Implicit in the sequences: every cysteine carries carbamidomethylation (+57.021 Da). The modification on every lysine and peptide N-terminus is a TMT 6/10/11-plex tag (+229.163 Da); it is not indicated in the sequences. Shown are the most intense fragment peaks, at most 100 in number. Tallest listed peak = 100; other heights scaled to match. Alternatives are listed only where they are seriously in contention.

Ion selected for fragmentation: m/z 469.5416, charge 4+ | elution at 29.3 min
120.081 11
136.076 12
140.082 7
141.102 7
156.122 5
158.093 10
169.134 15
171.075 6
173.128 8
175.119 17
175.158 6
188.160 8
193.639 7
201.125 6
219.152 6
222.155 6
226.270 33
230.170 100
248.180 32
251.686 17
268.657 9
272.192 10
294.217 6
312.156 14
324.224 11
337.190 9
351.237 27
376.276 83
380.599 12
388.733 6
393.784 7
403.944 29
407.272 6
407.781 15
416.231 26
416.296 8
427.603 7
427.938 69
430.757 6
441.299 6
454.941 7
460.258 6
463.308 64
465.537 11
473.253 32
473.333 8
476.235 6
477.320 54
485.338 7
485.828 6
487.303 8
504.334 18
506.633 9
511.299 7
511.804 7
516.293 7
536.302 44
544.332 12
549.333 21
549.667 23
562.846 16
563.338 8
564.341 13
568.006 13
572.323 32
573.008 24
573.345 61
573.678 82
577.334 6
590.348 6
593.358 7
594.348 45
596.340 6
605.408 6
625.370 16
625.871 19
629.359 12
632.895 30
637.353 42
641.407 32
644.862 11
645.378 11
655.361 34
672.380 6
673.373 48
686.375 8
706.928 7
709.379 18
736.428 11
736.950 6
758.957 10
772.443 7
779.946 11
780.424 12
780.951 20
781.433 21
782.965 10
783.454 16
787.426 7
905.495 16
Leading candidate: KNIRPVDMSK
Conf.: 0.99
PTMs: only the fixed ones
Elemental formula: C74[13C]12H150N19[15N]3O21S
Calculated monoisotopic mass: 1874.1380 Da
Precursor mass error: -0.4 ppm
Protein: EH domain-binding protein 1 (EHBP1, Q8NDI1)
Residues: 343-352
Precursor neutral mass: 1874.137 Da
Fragment assignments:
  376.28 y1
  463.31 y2
  594.35 y3
  709.38 y4
  905.50 y6
  644.86 y9(2+)
  294.22 b1(2+)
  351.24 b2(2+)
  407.78 b3(2+)
  485.83 b4(2+)
  324.22 b4(3+)
  641.41 b7(2+)
  427.94 b7(3+)
  706.93 b8(2+)
  477.32 b4-NH3(2+)
  632.90 b7-NH3(2+)
  312.16 int(PVD)
  230.17 tag ion

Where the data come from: The biological source of the sample is Homo sapiens. Experimental condition: strain: SaOS-2; material: osteosarcoma cells; tmt mix: MST4 overexpression and empty vector control, three replicates each. Proteolytic enzyme: trypsin. For these measurements the instrument was Orbitrap Fusion and fragmentation was done by HCD.